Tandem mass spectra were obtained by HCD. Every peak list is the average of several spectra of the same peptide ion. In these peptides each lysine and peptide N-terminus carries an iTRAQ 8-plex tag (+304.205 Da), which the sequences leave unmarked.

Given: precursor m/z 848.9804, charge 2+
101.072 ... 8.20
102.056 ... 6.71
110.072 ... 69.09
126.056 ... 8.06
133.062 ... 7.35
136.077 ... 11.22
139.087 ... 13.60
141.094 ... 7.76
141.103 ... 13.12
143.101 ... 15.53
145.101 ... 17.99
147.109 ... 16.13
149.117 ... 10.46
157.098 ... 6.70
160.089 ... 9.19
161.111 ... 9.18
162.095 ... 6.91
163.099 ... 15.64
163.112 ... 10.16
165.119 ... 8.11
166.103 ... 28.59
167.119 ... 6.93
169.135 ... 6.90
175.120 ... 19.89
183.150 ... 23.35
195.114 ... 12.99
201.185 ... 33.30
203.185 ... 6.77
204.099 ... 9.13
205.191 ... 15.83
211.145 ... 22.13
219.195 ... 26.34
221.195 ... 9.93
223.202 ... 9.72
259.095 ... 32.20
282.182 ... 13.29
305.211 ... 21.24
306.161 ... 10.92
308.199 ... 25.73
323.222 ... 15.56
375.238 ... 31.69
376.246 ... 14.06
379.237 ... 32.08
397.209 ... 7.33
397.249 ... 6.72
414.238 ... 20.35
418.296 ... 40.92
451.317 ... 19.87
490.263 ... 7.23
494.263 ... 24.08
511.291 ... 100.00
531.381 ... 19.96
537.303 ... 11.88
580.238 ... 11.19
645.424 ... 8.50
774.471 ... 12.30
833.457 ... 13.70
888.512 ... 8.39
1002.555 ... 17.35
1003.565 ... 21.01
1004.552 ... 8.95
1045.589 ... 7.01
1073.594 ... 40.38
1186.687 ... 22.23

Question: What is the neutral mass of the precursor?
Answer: 1695.946 Da, which is the difference m/z − 1.00728 multiplied by 2.

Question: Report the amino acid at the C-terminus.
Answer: Asparagine, symbol N.

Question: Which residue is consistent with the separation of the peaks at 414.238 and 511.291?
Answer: The distance between the peaks is 97.053, which fits the residue mass of proline (P), 97.053.

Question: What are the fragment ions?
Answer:
- y1, 133.062
- y2, 204.099
- y4, 414.238
- y5, 511.291
- b1, 418.296
- b2, 531.381
- b3, 645.424
- b4, 774.471
- b5, 888.512
- b6, 1002.555
- b7, 1073.594
- b8, 1186.687
- y4-NH3, 397.209
- y5-NH3, 494.263
- a7, 1045.589
- int(ALP), 282.182
- int(LPP), 308.199
- int(ALPP), 379.237
- imm E, 102.056
- cleaved tag, 305.211
- b6 isotope, 1003.565
- b6 2nd isotope, 1004.552

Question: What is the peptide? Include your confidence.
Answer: LLNENNALPPLAN - near certain

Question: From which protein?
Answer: Phosphoethanolamine transferase EptC (eptC, P0CB39), residues 215 to 227.

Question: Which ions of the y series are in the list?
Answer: y1, y2, y4 and y5.